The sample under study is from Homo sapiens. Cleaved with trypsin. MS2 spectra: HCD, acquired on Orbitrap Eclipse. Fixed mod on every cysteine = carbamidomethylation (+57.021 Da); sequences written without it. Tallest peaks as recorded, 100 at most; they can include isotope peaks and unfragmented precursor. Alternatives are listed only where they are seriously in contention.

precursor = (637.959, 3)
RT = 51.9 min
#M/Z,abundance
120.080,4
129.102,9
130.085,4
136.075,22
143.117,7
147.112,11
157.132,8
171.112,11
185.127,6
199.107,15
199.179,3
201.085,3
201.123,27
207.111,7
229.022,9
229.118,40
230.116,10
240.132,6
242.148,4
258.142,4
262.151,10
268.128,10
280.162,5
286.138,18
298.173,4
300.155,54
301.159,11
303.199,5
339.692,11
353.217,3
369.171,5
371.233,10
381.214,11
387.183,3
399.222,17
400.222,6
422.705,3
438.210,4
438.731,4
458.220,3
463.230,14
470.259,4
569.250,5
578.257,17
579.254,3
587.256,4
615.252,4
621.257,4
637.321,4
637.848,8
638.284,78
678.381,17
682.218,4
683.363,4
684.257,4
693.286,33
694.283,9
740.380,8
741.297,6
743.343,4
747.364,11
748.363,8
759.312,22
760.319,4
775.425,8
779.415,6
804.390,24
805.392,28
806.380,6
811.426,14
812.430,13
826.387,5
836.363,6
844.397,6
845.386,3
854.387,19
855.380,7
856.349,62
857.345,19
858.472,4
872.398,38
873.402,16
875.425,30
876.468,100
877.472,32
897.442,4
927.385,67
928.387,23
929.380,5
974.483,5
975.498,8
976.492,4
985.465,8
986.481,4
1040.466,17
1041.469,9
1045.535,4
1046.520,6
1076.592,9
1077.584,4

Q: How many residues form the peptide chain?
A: Peptide length = 17 residues.

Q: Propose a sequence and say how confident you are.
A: EKEAEDGIIAYDDCGVK
Confidence: 99%

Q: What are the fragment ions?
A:
129.102 y1-H2O
130.085 y1-NH3
136.075 immonium Y
147.112 y1
240.132 b2-H2O
258.142 b2
286.138 int DGI
303.199 y3
369.171 b3-H2O
387.183 b3
458.220 b4
463.230 y4
569.250 b5-H2O
578.257 y5
587.256 b5
693.286 y6
694.283 y6 isotope
741.297 b7-H2O
759.312 b7
760.319 b7 isotope
844.397 a8
854.387 b8-H2O
856.349 y7
857.345 y7 isotope
872.398 b8
873.402 b8 isotope
927.385 y8
928.387 y8 isotope
985.465 b9
1040.466 y9
1041.469 y9 isotope
Looks chimeric with: DLAVAGPEM[+15.9949]QVK (2+, m/z 637.33): b2 229.118, b3 300.155, b4 399.222, b5 470.259, y6 747.364, y7 804.390, y8 875.425, y9 974.483